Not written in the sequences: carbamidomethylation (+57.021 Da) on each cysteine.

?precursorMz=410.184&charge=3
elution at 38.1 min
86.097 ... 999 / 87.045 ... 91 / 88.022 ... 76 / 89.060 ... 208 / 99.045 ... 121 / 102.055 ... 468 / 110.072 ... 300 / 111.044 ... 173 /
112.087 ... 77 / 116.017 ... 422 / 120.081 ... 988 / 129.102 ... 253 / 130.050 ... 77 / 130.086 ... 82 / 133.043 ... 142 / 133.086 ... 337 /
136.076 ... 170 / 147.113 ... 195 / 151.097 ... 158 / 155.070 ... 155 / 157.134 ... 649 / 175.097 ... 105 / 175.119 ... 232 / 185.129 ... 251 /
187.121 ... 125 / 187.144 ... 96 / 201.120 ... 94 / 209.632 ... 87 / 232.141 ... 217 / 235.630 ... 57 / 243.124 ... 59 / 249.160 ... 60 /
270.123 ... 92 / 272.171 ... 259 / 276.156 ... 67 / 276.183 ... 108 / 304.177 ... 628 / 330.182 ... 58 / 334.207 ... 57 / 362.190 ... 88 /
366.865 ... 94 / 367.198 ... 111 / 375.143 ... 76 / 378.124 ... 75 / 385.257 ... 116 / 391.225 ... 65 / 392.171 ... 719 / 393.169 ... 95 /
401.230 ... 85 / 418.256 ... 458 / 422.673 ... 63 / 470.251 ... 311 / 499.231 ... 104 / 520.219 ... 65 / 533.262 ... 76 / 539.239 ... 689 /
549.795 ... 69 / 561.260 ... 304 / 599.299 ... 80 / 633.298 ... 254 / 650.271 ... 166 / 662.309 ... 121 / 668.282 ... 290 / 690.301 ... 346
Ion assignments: 102.055 [imm(E)]; 112.087 [imm(R-NH3)]; 120.081 [imm(F)]; 133.043 [imm(C(cam))]; 175.119 [y1]; 201.120 [b3++]; 232.141 [y2]; 270.123 [y4++]; 276.183 [a2]; 304.177 [b2]; 375.143 [y3-NH3]; 392.171 [y3]; 401.230 [b3]; 533.262 [a4]; 539.239 [y4]; 561.260 [b4]; 650.271 [y5-H2O]; 662.309 [a5]; 668.282 [y5]; 690.301 [b5]
Putative IDs:
1. RFPCEFCGR	0.99
PTMs: only the fixed ones | Monoisotopic mass: 1227.5277 Da | Intensity explained: 43% | Backbone bonds with an ion: 7 of 8 | Taxon: Homo sapiens | Precursor neutral mass: 1227.530 Da | Order not fixed by the main ion series: R1-F2

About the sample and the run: Derived from Homo sapiens. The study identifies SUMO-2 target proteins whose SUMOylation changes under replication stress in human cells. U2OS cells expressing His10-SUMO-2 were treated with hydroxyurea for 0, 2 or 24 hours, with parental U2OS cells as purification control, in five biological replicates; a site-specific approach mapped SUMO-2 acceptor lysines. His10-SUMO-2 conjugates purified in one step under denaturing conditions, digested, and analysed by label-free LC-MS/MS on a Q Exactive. Conditions of this sample: strain: U2OS; treatment: hydroxyurea; time: 2 h; extract: His10-SUMO-2 conjugate purification (denaturing). Digest: trypsin. Note that fragmentation was by HCD.